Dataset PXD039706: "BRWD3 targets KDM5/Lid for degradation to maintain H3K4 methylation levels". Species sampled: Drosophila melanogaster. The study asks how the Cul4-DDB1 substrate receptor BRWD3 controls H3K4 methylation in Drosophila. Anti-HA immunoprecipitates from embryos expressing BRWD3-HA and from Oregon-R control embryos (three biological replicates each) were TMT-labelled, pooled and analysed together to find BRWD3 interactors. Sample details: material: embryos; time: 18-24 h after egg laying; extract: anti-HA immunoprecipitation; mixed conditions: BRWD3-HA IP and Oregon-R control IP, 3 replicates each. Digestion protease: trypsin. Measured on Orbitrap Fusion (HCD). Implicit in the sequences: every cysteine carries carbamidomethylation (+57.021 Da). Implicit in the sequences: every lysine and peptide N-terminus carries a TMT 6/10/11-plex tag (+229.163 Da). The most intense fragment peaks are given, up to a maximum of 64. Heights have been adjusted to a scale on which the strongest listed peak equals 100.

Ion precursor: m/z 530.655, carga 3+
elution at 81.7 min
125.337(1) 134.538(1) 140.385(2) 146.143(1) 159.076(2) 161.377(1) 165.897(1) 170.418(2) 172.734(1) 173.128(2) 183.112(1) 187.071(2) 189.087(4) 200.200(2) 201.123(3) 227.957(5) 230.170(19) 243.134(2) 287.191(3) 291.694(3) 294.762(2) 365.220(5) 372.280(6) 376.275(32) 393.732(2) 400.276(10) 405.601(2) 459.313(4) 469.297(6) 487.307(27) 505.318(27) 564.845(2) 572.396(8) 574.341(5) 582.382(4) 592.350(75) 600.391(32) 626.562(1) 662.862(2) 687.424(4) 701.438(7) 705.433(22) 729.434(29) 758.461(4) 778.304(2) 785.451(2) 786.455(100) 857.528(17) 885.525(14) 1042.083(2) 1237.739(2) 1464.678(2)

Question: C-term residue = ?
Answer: Lysine (K)

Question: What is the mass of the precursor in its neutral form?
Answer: That works out to 1588.943 Da: (m/z − 1.00728) × 3.

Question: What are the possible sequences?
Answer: GLSLEGVLSEK
Estimated confidence: confident, 99%

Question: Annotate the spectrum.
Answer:
376.275: y1
505.318: y2
592.350: y3
705.433: y4
287.191: b1
400.276: b2
487.307: b3
600.391: b4
729.434: b5
786.455: b6
885.525: b7
574.341: y3-H2O
687.424: y4-H2O
469.297: b3-H2O
582.382: b4-H2O
372.280: a2
459.313: a3
572.396: a4
701.438: a5
758.461: a6
857.528: a7
159.076: EG-CO internal
173.128: LS-CO internal
183.112: LS-H2O internal
187.071: EG internal
201.123: LS internal
243.134: LE internal
230.170: intact tag

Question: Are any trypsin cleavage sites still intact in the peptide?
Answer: Zero missed sites.